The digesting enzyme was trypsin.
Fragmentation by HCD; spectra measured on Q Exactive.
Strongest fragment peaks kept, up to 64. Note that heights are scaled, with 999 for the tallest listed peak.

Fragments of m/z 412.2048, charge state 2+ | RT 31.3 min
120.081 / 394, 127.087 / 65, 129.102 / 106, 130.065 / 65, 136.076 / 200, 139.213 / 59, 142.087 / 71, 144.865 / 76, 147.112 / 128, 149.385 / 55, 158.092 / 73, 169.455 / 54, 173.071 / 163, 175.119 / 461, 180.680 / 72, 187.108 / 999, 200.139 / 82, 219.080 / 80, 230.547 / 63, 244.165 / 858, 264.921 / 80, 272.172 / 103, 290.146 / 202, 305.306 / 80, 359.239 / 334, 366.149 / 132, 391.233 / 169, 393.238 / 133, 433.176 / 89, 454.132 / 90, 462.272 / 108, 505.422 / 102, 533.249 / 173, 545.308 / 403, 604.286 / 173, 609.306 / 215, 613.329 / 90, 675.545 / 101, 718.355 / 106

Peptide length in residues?
Length: 7 residues.

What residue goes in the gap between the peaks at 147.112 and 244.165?
Spacing 97.053 -> proline (P), residue mass 97.053.

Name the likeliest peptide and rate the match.
DVM[Oxidation]AFPK, very high

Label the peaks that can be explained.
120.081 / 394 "imm. F", 127.087 / 65 "unassigned", 129.102 / 106 "y1-18", 130.065 / 65 "unassigned", 136.076 / 200 "unassigned", 139.213 / 59 "unassigned", 142.087 / 71 "unassigned", 144.865 / 76 "unassigned", 147.112 / 128 "y1", 149.385 / 55 "unassigned", 158.092 / 73 "unassigned", 169.455 / 54 "unassigned", 173.071 / 163 "unassigned", 175.119 / 461 "unassigned", 180.680 / 72 "unassigned", 187.108 / 999 "a2", 200.139 / 82 "unassigned", 219.080 / 80 "internal-M[Oxidation]A", 230.547 / 63 "unassigned", 244.165 / 858 "y2", 264.921 / 80 "unassigned", 272.172 / 103 "unassigned", 290.146 / 202 "unassigned", 305.306 / 80 "unassigned", 359.239 / 334 "unassigned", 366.149 / 132 "internal-M[Oxidation]AF", 391.233 / 169 "y3", 393.238 / 133 "unassigned", 433.176 / 89 "b4", 454.132 / 90 "unassigned", 462.272 / 108 "y4", 505.422 / 102 "unassigned", 533.249 / 173 "unassigned", 545.308 / 403 "y5-64", 604.286 / 173 "unassigned", 609.306 / 215 "y5", 613.329 / 90 "unassigned", 675.545 / 101 "unassigned", 718.355 / 106 "unassigned"

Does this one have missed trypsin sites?
None.

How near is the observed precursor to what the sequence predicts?
That is an error of +0.6 ppm, since the calculated m/z is 412.2046.